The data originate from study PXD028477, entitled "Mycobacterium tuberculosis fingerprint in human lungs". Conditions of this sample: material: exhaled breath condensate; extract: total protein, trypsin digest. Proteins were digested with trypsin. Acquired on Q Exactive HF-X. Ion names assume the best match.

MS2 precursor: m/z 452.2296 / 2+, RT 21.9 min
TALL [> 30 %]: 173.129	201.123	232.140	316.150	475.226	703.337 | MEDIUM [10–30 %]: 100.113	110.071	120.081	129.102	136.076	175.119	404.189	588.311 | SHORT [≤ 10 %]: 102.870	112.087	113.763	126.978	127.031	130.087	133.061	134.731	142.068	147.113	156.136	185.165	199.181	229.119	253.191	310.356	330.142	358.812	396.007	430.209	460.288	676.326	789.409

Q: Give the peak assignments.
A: y1 175.119, y2 232.140, y4 404.189, y5 475.226, y6 588.311, y7 703.337, b2 201.123, b3 316.150, y3-17 330.142, a2 173.129, internal LD 229.119, immonium R-17 112.087

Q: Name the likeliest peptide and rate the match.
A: SLDIAGN[Deamidated]GR, probability 0.99